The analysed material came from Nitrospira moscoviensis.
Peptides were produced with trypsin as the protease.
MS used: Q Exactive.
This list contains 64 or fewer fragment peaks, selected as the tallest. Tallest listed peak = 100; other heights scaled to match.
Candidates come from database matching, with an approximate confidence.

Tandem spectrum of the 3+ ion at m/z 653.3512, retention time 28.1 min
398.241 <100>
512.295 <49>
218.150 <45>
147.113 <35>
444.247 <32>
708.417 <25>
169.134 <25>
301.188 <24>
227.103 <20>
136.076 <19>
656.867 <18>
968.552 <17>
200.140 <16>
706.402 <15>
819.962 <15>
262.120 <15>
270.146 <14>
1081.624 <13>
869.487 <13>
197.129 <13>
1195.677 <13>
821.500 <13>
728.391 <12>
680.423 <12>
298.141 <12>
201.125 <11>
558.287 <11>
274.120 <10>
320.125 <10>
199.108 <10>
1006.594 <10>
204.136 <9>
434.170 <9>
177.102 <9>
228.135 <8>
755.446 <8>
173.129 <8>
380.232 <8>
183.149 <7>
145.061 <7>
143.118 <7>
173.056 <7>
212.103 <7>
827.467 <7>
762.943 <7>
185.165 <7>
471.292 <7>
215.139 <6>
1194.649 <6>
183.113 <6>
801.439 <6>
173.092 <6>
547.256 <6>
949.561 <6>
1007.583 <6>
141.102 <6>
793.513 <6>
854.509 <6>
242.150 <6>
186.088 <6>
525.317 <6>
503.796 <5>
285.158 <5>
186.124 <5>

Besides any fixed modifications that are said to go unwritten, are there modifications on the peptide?
None to report.

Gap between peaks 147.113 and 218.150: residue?
The gap is 71.037, which matches alanine (A), residue mass 71.037.

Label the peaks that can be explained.
145.061 → a2
147.113 → y1
173.056 → b2
200.140 → y2-H2O
201.125 → y2-NH3
218.150 → y2
285.158 → internal-AVN
298.141 → internal-PEA
320.125 → b3
434.170 → b4
444.247 → y4
547.256 → b5
558.287 → y5
656.867 → y12++
706.402 → y13++
728.391 → y7
762.943 → y14++
819.962 → y15++
827.467 → y8
1194.649 → y11-NH3

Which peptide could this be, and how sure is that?
1) DGFNLVTERVVAVNPEAK, 0.99
Likely co-fragmented peptide: RLGGQPVLQGIDLTIPPGK, charge 3, m/z 653.72; its peaks: y2 204.136, y3 301.188, y4 398.241, b5 512.295, b7 708.417, b8 821.500, b9 949.561